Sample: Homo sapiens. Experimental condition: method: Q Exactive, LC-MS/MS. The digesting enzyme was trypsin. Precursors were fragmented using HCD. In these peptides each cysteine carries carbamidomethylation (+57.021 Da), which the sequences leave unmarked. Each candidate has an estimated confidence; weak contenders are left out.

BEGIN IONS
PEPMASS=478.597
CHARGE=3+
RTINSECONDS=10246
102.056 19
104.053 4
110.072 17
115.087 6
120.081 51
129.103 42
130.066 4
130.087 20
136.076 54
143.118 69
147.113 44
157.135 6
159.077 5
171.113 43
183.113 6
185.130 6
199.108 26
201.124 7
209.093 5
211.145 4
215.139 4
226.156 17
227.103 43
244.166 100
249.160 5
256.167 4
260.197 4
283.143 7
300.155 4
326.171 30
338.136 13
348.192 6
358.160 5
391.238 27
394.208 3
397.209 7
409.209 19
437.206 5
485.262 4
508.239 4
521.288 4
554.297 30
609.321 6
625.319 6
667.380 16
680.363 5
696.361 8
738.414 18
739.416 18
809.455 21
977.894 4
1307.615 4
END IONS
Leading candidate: GLEPEVAALYFPK (high)
Matched intensity: 82%
Backbone bonds with an ion: 10 of 12
Protein match: Phosphatidate phosphatase LPIN2 (LPIN2, Q92539)
Neutral mass: 1432.769 Da
Stretches of unproven order: G1-L2, E5-V6
Assignments: {"imm(E)": 102.056, "imm(F)": 120.081, "y1-H2O": 129.103, "y1-NH3": 130.087, "imm(Y)": 136.076, "a2": 143.118, "y1": 147.113, "internal-AL-CO": 157.135, "b2": 171.113, "internal-AL": 185.130, "internal-EP-CO": 199.108, "internal-EP-H2O": 209.093, "y2-H2O": 226.156, "internal-EP": 227.103, "y2": 244.166, "internal-AAL": 256.167, "b3": 300.155, "internal-PEV": 326.171, "internal-ALY": 348.192, "y3": 391.238, "b4": 397.209, "b5-H2O": 508.239, "y4": 554.297, "b6": 625.319, "y5": 667.380, "y12-NH3^2": 680.363, "b7": 696.361, "y6": 738.414, "y7": 809.455}